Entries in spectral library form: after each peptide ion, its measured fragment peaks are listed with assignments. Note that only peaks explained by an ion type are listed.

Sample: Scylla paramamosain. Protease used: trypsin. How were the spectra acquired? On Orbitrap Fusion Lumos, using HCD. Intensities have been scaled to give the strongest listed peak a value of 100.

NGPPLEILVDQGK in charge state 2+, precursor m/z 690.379
m/z: 102.055 Int.: 25 imm. E
m/z: 129.102 Int.: 100 y1-18
m/z: 130.086 Int.: 25 y1-17
m/z: 147.113 Int.: 36 y1
m/z: 204.134 Int.: 57 y2
m/z: 252.098 Int.: 60 b3-17
m/z: 269.124 Int.: 79 b3
m/z: 308.197 Int.: 47 int PPL
m/z: 314.182 Int.: 48 y3-18
m/z: 315.166 Int.: 86 y3-17
m/z: 332.192 Int.: 52 y3
m/z: 340.186 Int.: 93 int PLE
m/z: 349.150 Int.: 27 b4-17
m/z: 356.218 Int.: 35 int LEI
m/z: 437.239 Int.: 44 int PPLE
m/z: 447.219 Int.: 98 y4
m/z: 453.270 Int.: 60 int PLEI
m/z: 546.287 Int.: 48 y5
m/z: 550.323 Int.: 27 int PPLEI
m/z: 566.354 Int.: 35 int PLEIL
m/z: 659.371 Int.: 66 y6
m/z: 663.407 Int.: 30 int PPLEIL
m/z: 772.459 Int.: 35 y7
m/z: 901.498 Int.: 37 y8
m/z: 1111.636 Int.: 51 y10
Reliability: 0.99

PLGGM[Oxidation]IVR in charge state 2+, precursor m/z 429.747
m/z: 158.092 Int.: 2 y1-17
m/z: 175.119 Int.: 16 y1
m/z: 183.149 Int.: 45 a2
m/z: 211.144 Int.: 4 b2
m/z: 228.134 Int.: 2 int LGG
m/z: 257.161 Int.: 7 y2-17
m/z: 262.086 Int.: 3 int GGM[Oxidation]
m/z: 268.165 Int.: 1 b3
m/z: 274.187 Int.: 3 y2
m/z: 370.245 Int.: 3 y3-17
m/z: 375.170 Int.: 2 int LGGM[Oxidation]
m/z: 387.271 Int.: 3 y3
m/z: 470.308 Int.: 2 y4-64
m/z: 527.329 Int.: 6 y5-64
m/z: 584.351 Int.: 100 y6-64
m/z: 591.327 Int.: 1 y5
m/z: 648.349 Int.: 15 y6
m/z: 697.434 Int.: 71 y7-64
m/z: 761.433 Int.: 8 y7
Reliability: 0.99